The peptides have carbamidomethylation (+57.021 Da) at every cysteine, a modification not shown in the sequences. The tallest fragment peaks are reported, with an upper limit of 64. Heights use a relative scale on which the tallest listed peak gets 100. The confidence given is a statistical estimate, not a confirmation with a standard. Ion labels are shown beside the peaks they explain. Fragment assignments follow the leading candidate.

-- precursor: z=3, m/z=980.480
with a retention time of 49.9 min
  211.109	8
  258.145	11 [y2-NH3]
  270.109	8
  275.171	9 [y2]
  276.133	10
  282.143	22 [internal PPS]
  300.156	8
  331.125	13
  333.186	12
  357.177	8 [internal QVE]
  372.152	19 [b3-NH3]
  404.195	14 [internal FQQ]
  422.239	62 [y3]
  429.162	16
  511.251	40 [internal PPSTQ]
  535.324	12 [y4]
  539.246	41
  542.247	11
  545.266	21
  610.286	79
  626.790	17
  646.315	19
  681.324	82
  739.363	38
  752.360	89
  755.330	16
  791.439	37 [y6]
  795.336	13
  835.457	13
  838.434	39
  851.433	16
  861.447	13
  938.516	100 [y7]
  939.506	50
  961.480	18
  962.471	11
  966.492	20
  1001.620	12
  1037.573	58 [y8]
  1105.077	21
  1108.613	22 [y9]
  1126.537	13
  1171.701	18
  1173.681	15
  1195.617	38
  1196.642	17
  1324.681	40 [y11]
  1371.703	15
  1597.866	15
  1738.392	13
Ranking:
1. QYPPSTQVEVQNDGAESAVFQQLFQK with an M+1 precursor [90%]
Intensity explained: 35%; Backbone bonds with an ion: 8 of 25; Source protein: Villin-1 (VIL1, P09327); Position in protein: 323-348; Neutral mass: 2938.418 Da (M+1 peak)

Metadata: The sample was sourced from Homo sapiens. Experimental condition: run type: fraction series; strain: MHCC97H; material: cells; health: hepatocellular carcinoma; method: Q Exactive, data-dependent LC-MS/MS; fraction: fraction 8. Fragmentation type: HCD.